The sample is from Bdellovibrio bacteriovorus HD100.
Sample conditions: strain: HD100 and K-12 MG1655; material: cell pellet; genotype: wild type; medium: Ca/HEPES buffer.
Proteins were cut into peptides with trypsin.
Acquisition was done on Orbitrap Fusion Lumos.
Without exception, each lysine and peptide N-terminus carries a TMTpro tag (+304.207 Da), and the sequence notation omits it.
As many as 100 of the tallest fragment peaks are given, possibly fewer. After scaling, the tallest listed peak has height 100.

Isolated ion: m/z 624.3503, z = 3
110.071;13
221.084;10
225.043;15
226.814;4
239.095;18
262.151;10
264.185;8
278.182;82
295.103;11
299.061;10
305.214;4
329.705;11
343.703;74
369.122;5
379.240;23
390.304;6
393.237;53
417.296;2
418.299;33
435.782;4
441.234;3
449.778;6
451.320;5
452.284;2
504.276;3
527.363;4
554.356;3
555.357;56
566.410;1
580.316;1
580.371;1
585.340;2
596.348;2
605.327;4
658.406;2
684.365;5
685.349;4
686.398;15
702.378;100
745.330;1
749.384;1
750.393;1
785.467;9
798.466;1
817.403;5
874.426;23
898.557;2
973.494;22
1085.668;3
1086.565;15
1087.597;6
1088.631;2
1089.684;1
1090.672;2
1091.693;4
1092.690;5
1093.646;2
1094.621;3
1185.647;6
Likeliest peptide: IHMVIVGDPTIESR (prob. 99%)
Modified residues: only the fixed ones
Formula: C76[13C]7H140N20[15N]2O24S
Monoisotopic mass: 1870.0307 Da
Explained intensity: 75%
Bonds covered: 11 of 13
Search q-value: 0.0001
Protein: Putative glycosyltransferase (Bd1868, Q6MLY5)
Measured neutral mass: 1870.029 Da
Stretches of unproven order: I11-E12, S13-R14
Peak identities:
702.378 → y(6)
278.182 → b(2)++
343.703 → b(3)++
555.357 → b(2)
393.237 → b(4)++
418.299 → b(1)
874.426 → y(8)
973.494 → y(9)
686.398 → b(3)
110.071 → Imm-H
262.151 → y(2)
785.467 → b(4)
449.778 → b(5)++
1185.647 → y(11)
390.304 → a(1)
817.403 → y(7)
684.365 → y(6)-H2O
685.349 → y(6)-NH3
527.363 → a(2)
605.327 → y(5)
305.214 → cleaved tag
504.276 → y(4)
441.234 → int PTIE
898.557 → b(5)
658.406 → a(3)
585.340 → b(8)++